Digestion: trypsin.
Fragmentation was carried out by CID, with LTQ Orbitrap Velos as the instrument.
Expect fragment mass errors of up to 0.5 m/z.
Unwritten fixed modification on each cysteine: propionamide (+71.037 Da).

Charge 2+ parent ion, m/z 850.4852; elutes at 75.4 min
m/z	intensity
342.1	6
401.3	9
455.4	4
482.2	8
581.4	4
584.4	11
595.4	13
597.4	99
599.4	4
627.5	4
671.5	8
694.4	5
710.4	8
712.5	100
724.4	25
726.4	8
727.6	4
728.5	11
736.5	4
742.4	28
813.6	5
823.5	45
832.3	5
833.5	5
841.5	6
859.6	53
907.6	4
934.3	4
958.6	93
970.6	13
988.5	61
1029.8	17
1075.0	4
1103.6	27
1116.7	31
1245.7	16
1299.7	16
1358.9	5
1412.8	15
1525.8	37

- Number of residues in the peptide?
  Its length is 15 residues.

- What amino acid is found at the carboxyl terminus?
  It is arginine (R).

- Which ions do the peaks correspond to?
  y3	401.3
b4	455.4
b5	584.4
y5	597.4
b6	671.5
y6-18	694.4
y6	712.5
b7-18	724.4
y13^2	736.5
b7	742.4
a8	813.6
b8-18	823.5
y7	859.6
y8	958.6
b9-18	970.6
b9	988.5
y9	1029.8
b10	1103.6
y10	1116.7
y11	1245.7
b12	1299.7
y12	1358.9
b13	1412.8
b14	1525.8

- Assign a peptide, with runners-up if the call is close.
  DILLESAVFDPVLIR (99%)